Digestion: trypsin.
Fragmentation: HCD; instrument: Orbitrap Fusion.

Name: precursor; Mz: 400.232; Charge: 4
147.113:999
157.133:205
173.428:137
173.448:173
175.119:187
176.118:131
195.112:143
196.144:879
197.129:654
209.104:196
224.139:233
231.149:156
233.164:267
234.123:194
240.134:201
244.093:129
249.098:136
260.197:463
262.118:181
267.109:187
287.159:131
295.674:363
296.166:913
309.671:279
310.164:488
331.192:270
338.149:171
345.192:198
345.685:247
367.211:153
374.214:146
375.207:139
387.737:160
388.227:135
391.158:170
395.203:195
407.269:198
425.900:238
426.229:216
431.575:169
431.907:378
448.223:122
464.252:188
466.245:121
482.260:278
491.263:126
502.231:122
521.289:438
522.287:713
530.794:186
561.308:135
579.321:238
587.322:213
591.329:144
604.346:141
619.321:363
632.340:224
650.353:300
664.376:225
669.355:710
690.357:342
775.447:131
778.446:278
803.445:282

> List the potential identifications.
1. QIKEHALKENFIK - confident, 99%

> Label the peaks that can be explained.
147.113 (y1); 310.164 (b5-NH3 2+); 260.197 (y2); 619.321 (b5-NH3); 690.357 (b6-NH3); 650.353 (y5); 803.445 (b7-NH3); 309.671 (b5-H2O 2+); 778.446 (y6); 482.260 (b4-NH3); 345.685 (b6-NH3 2+); 224.139 (b2-H2O); 632.340 (y5-H2O); 587.322 (b10-H2O 2+); 407.269 (y3); 345.192 (b6-H2O 2+); 395.203 (int. KEH); 530.794 (b9-NH3 2+); 338.149 (int. EHA); 367.211 (y9 3+)

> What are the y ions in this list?
y1, y2, y3, y5, y6 and y9.